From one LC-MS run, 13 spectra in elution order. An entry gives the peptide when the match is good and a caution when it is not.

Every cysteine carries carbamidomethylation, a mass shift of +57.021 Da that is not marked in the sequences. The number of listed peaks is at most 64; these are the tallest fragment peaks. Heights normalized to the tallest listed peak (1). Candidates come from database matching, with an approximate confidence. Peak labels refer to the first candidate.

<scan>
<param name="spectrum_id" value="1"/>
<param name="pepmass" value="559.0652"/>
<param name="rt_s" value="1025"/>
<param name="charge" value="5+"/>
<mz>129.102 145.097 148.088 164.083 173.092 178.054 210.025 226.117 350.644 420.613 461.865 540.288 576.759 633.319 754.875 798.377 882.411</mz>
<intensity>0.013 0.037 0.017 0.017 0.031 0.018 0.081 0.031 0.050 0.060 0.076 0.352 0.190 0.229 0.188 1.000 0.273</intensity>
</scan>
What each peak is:
145.097: a2
173.092: b2
226.117: int(QP)
540.288: y8 2+
633.319: y10 2+
798.377: y14 2+
Sequence: TAPGAPGSSSSQPASGGEGEPQEEKHRR
Certainty: 60%
Alternatives: something unlisted 40%

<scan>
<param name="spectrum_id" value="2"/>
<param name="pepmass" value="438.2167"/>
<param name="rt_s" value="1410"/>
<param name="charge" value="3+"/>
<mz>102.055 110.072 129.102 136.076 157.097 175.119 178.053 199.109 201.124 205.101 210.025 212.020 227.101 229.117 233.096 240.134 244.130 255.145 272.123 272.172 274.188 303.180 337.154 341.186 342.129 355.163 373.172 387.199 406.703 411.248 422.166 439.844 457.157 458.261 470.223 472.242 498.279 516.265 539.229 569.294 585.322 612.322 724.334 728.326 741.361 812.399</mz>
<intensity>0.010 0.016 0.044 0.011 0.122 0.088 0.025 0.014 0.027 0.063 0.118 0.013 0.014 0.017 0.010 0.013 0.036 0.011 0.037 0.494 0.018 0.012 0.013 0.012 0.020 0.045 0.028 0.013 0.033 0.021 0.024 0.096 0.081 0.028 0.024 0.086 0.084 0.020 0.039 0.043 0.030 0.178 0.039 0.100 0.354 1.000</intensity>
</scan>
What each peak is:
102.055: imm E
175.119: y1
201.124: a2
229.117: b2
255.145: y2-NH3
272.172: y2
342.129: int(PED)
355.163: int(EKD-H2O)
373.172: int(EKD)
387.199: y3
457.157: int(PEDD)
472.242: b4
585.322: b5
728.326: y6
Sequence: VEKDIPEDDPR
Certainty: 99%

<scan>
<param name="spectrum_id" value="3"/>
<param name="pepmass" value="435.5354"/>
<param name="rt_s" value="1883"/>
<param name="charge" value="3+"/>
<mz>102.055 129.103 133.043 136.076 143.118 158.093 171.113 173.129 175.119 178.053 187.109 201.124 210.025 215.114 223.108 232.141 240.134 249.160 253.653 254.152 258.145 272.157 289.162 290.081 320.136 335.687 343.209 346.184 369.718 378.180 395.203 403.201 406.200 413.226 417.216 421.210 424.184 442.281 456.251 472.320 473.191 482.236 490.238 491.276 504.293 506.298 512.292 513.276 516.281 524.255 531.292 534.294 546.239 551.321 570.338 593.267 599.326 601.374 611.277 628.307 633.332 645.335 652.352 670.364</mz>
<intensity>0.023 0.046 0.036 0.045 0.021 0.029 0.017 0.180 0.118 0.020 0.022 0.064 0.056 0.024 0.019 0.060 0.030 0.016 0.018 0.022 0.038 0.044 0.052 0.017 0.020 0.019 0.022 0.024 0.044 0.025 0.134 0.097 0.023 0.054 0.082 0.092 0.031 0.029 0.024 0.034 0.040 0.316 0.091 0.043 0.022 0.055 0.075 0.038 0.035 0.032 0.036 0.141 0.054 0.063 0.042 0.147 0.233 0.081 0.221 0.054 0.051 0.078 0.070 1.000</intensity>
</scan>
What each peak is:
102.055: imm E
133.043: imm C(cam)
136.076: imm Y
158.093: y1-NH3
175.119: y1
215.114: y2-NH3
232.141: y2
240.134: b2-H2O
258.145: b2
378.180: y3-NH3
395.203: y3
403.201: b3-H2O
406.200: int(EYI)
421.210: b3
482.236: y4
506.298: a4
516.281: b4-H2O
534.294: b4
593.267: y5-H2O
611.277: y5
Sequence: KEYICESYGR
Certainty: 99%

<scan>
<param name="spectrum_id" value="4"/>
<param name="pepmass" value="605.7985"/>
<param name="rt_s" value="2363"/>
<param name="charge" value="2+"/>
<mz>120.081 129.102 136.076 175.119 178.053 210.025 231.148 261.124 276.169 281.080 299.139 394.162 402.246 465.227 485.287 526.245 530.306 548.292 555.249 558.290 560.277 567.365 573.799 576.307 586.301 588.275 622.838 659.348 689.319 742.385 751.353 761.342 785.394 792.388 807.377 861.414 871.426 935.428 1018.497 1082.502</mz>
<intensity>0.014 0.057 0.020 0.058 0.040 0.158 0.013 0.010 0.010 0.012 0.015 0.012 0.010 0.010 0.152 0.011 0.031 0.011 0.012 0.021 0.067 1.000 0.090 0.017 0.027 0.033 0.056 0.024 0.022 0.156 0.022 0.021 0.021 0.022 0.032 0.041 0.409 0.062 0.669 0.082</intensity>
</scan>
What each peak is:
120.081: imm F
175.119: y1
276.169: y2
558.290: y5
573.799: p-CH4SO 2+
742.385: y7-CH4SO
807.377: b7
935.428: b8
1018.497: y9-CH4SO
1082.502: y9
Sequence: KEFTM(ox)PGQTR
Certainty: 90%
Taxon: Chlamydomonas reinhardtii

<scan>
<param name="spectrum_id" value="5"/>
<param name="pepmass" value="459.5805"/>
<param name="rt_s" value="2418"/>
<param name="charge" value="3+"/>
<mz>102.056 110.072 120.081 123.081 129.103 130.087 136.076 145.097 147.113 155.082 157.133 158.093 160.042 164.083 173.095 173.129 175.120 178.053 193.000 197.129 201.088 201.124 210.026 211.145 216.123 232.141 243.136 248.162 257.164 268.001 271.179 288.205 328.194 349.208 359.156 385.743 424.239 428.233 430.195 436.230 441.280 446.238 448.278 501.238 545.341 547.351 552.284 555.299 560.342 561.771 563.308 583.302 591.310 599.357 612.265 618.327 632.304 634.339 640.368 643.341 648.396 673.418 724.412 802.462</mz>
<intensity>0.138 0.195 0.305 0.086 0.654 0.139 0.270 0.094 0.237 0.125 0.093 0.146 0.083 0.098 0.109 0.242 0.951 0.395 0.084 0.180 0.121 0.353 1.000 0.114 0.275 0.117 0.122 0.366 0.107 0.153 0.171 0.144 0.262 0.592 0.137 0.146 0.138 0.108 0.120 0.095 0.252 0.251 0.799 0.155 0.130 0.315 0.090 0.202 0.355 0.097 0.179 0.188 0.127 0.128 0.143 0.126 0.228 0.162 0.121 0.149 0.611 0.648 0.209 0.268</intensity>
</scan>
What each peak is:
102.056: imm E
129.103: y1-H2O
130.087: y1-NH3
147.113: y1
248.162: y2
349.208: y3
359.156: b3
430.195: b4
448.278: y4
501.238: b5
547.351: y5
612.265: b6-H2O
648.396: y6
Sequence: TQEAAEVTVVTTK
Certainty: 99%
Taxon: Chlamydomonas reinhardtii

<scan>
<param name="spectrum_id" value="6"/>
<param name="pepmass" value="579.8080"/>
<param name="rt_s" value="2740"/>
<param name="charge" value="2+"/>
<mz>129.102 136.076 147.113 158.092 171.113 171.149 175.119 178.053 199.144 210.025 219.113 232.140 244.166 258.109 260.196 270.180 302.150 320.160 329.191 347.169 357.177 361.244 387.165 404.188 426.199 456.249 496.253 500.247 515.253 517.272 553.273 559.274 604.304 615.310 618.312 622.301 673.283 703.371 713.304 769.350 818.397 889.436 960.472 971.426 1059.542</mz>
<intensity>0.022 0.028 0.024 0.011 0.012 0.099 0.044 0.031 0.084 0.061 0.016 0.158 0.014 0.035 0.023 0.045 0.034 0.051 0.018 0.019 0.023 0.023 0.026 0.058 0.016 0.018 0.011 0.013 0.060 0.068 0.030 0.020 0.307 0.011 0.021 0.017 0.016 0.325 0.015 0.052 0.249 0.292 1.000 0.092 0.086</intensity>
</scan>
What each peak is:
158.092: y1-NH3
171.113: int(VA)
171.149: a2
175.119: y1
199.144: b2
270.180: b3
818.397: y8
889.436: y9
960.472: y10
1059.542: y11
Sequence: VVAAEAVASDAR
Certainty: 99%
Taxon: Chlamydomonas reinhardtii

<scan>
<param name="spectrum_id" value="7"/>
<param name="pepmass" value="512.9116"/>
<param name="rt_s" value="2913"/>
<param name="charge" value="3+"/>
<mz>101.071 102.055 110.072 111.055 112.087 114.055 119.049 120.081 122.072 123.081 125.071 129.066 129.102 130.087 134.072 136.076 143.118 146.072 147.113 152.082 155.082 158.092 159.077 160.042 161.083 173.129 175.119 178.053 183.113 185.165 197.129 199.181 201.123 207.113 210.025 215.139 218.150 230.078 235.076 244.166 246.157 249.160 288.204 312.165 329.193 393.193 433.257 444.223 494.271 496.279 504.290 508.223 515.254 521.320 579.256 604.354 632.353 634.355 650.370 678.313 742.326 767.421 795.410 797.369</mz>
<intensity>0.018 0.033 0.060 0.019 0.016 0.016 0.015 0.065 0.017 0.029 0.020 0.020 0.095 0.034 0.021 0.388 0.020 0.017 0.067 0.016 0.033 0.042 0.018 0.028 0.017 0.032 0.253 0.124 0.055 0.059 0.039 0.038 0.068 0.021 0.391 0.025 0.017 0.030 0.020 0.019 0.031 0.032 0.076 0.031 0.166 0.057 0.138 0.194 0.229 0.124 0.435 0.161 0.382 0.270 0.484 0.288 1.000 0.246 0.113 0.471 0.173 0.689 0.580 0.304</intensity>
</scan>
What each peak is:
101.071: imm Q
112.087: imm R-NH3
136.076: imm Y
158.092: y1-NH3
175.119: y1
246.157: y2
329.193: y3-CH4SO
393.193: y3
433.257: b3
444.223: y4-CH4SO
504.290: b4
508.223: y4
579.256: y5
604.354: a5
632.353: b5
742.326: y6
767.421: a6
795.410: b6
Sequence: RYIAQYYADM(ox)AR
Certainty: 99%
Taxon: Chlamydomonas reinhardtii

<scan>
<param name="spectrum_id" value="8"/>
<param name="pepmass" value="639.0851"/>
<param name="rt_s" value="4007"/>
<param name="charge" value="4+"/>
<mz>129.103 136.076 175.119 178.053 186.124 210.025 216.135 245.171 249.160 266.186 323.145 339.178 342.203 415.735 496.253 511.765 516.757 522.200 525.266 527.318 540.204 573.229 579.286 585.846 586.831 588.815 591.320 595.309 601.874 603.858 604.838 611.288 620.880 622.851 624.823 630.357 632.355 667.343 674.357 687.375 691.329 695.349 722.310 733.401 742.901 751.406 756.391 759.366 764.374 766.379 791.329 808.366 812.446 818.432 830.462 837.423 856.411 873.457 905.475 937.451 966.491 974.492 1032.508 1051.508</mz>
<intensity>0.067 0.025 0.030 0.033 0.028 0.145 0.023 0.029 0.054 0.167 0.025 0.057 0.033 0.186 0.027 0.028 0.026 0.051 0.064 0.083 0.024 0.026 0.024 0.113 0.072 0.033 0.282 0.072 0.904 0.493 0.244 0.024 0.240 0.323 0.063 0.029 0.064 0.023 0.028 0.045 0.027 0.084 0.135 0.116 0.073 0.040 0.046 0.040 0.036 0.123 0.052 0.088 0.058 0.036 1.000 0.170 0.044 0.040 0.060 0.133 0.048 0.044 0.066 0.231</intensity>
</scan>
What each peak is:
129.103: y1-H2O
186.124: b2
249.160: b5 2+
527.318: y5-CH4SO
591.320: y5
687.375: b13 2+
742.901: b14-NH3 2+
751.406: b14 2+
818.432: y7
905.475: y8
Sequence: GKITPEINAHLAQQM(ox)SNLPVM(ox)TK
Certainty: 90%
Taxon: Chlamydomonas reinhardtii

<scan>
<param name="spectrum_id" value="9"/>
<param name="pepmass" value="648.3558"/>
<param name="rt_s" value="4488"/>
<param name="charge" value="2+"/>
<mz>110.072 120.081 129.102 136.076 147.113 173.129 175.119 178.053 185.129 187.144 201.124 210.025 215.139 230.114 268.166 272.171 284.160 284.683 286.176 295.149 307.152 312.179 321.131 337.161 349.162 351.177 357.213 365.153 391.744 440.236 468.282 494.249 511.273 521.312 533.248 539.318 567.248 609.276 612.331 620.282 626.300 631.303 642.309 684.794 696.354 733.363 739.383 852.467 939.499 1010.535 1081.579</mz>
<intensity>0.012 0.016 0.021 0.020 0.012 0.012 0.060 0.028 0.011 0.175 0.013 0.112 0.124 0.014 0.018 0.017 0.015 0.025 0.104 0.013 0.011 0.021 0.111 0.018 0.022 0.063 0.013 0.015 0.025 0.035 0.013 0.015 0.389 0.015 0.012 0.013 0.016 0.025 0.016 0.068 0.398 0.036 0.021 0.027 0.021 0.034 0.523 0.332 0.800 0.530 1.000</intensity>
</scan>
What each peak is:
110.072: imm H
173.129: int(SL-CO)
175.119: y1
185.129: int(LA)
187.144: a2
201.124: int(SL)
215.139: b2
230.114: int(AAS)
268.166: b3-H2O
286.176: b3
295.149: y2-NH3
312.179: y2
337.161: int(AGAH)
357.213: b4
440.236: y4
494.249: y5-NH3
511.273: y5
539.318: b6-H2O
609.276: y6-NH3
626.300: y6
739.383: y7
852.467: y8
939.499: y9
1010.535: y10
1081.579: y11
Sequence: TLAASLLDAGAHR
Certainty: 99%
Taxon: Chlamydomonas reinhardtii

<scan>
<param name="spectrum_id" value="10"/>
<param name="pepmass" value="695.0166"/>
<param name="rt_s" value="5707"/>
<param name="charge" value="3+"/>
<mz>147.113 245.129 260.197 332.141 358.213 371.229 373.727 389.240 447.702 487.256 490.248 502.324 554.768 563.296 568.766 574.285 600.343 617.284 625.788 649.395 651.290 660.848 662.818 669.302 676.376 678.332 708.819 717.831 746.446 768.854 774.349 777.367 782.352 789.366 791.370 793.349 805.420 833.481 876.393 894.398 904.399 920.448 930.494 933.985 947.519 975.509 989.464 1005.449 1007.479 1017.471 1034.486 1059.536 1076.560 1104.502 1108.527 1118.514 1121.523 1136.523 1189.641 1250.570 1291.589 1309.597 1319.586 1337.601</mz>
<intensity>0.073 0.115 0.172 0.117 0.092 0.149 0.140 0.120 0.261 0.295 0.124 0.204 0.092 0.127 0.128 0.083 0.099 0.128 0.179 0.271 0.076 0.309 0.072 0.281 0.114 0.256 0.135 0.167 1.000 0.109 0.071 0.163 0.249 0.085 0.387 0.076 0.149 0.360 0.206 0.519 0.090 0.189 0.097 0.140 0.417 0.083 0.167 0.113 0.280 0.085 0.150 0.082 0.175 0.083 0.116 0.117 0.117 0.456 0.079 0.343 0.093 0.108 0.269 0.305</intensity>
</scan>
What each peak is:
147.113: y1
245.129: int(PF)
260.197: y2
358.213: int(PFI)
371.229: y3-H2O
373.727: y6 2+
389.240: y3
447.702: b7 2+
487.256: int(PFIE)
502.324: y4
563.296: int(DKRY)
568.766: b9 2+
600.343: int(PFIEL)
625.788: b10 2+
649.395: y5
669.302: b11 2+
708.819: b12-H2O 2+
717.831: b12 2+
746.446: y6
782.352: b13-H2O 2+
791.370: b13 2+
833.481: y7
876.393: b7-H2O
894.398: b7
930.494: y8-NH3
933.985: y15 2+
947.519: y8
989.464: b8-H2O
1007.479: b8
1059.536: y9-NH3
1076.560: y9
1108.527: a9
1118.514: b9-H2O
1136.523: b9
1189.641: y10
1250.570: b10
1309.597: a11
1319.586: b11-H2O
1337.601: b11
Sequence: TDDKRYDLENSPFIELK
Certainty: 99%
Taxon: Chlamydomonas reinhardtii

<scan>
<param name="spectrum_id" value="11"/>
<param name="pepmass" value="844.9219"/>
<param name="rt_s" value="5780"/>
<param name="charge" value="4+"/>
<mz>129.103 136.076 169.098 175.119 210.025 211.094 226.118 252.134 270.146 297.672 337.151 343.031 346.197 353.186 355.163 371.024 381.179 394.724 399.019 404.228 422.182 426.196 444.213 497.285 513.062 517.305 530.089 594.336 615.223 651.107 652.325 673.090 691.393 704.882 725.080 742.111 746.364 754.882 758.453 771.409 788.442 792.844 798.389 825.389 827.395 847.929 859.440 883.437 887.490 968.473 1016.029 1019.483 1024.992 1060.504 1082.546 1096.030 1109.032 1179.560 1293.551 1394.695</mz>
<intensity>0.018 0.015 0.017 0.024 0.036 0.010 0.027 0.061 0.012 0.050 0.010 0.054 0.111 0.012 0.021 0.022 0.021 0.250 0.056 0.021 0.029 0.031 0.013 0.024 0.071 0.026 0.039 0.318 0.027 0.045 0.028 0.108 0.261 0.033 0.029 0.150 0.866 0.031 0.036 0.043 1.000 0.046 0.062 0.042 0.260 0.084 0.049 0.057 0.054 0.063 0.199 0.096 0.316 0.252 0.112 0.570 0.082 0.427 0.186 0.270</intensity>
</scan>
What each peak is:
136.076: imm Y
169.098: int(AP)
175.119: y1
226.118: int(PQ)
252.134: int(PAT-H2O)
270.146: int(PAT)
297.672: y5 2+
346.197: y6 2+
355.163: int(APGE)
394.724: y7 2+
426.196: int(PGEAA)
497.285: y4
594.336: y5
691.393: y6
771.409: y7-NH3
788.442: y7
798.389: b7
883.437: b16 2+
1024.992: b19 2+
1060.504: b20 2+
1096.030: b21 2+
1394.695: b13
Sequence: NVSVNHFLGLSEPYHAPGEAAPATEPPPPPQR
Certainty: 90%
Taxon: Chlamydomonas reinhardtii

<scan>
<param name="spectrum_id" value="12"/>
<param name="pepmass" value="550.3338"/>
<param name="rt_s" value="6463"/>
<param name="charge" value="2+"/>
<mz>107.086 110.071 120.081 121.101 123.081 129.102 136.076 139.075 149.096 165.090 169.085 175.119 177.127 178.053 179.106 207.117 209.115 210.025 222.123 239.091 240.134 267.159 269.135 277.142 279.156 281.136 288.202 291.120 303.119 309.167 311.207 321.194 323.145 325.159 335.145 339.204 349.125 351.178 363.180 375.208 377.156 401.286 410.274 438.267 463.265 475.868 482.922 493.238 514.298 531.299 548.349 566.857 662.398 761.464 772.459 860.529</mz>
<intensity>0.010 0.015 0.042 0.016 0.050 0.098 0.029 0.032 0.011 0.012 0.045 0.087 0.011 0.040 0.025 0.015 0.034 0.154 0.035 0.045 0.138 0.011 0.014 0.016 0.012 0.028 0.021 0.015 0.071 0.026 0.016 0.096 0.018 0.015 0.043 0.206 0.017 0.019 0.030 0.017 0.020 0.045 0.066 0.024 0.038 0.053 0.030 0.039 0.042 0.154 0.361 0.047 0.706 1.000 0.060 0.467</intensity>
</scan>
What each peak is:
120.081: imm F
175.119: y1
222.123: b2-H2O
240.134: b2
288.202: y2
311.207: a3
321.194: b3-H2O
339.204: b3
401.286: y3
410.274: a4
438.267: b4
548.349: y4
662.398: y5
761.464: y6
860.529: y7
Sequence: (pyro)-QKVVNFLLR
Certainty: 99%
Taxon: Chlamydomonas reinhardtii

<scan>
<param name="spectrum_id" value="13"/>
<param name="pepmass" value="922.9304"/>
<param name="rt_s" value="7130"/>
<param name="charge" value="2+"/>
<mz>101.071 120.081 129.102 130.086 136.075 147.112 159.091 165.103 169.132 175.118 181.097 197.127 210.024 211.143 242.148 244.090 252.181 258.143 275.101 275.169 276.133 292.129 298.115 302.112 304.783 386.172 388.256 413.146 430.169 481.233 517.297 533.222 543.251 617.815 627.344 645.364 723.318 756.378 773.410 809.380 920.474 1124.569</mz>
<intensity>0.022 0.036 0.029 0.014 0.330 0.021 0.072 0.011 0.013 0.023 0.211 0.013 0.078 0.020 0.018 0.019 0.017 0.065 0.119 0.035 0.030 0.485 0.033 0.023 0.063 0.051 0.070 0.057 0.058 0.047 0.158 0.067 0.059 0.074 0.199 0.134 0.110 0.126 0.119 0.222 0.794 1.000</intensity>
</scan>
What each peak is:
101.071: imm Q
120.081: imm F
129.102: y1-H2O
130.086: y1-NH3
136.075: imm Y
147.112: y1
159.091: imm W
242.148: int(IQ)
244.090: int(DQ)
258.143: y2-NH3
275.101: b2-NH3
275.169: y2
276.133: int(FQ)
292.129: b2
302.112: int(WD)
388.256: y3
430.169: int(QWD)
517.297: y4
617.815: y10-H2O 2+
627.344: y5-H2O
645.364: y5
756.378: y6-NH3
773.410: y6
920.474: y7
1124.569: y9
Sequence: YQWDQGFFQQEIQK
Certainty: 99%
Taxon: Chlamydomonas reinhardtii

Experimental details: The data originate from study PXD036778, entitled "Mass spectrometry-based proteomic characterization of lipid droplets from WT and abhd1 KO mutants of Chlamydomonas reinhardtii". The sample was sourced from Chlamydomonas reinhardtii. Lipid droplets were isolated from nitrogen-starved Chlamydomonas reinhardtii wild type and two abhd1 insertional knockout mutants. Label-free proteomics compares the LD protein composition between the mutants and wild type, with three replicates each. Conditions of this sample: material: isolated lipid droplets; treatment: nitrogen starvation; genotype: abhd1-1 knockout. Protease for the digest: trypsin. Measured on Q Exactive HF.